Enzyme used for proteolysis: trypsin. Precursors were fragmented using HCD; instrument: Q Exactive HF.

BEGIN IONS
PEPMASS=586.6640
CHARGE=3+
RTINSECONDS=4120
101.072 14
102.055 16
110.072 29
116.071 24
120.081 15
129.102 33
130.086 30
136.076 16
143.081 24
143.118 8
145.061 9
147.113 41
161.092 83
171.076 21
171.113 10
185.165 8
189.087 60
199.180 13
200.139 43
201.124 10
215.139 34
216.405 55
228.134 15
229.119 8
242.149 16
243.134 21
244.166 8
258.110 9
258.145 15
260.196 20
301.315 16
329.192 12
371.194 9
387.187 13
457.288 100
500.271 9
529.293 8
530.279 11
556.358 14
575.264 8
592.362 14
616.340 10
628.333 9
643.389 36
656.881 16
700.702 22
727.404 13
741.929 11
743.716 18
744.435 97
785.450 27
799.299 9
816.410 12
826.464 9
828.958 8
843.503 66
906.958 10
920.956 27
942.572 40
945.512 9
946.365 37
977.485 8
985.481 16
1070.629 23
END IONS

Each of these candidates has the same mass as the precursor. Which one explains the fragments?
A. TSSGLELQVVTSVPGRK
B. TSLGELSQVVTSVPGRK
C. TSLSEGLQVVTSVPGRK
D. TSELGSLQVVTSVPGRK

Option A.

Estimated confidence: 99%
Assignments:
immonium Q	101.072
immonium E	102.055
y(1)-H2O	129.102
y(1)-NH3	130.086
internal-GL-CO	143.118
internal-SG	145.061
y(1)	147.113
a(2)	161.092
b(2)-H2O	171.076
internal-GL	171.113
b(2)	189.087
internal-QV-CO	200.139
internal-VT	201.124
internal-LE-CO	215.139
internal-QV	228.134
internal-LQ	242.149
internal-LE	243.134
b(3)-H2O	258.110
internal-SGL	258.145
internal-ELQ	371.194
internal-SGLE	387.187
y(4)	457.288
y(5)	556.358
b(6)	575.264
y(11)++	592.362
y(6)	643.389
y(12)++	656.881
y(7)-NH3	727.404
y(14)++	741.929
y(7)	744.435
y(15)++	785.450
b(8)	816.410
y(16)++	828.958
y(8)	843.503
y(9)	942.572
y(10)	1070.629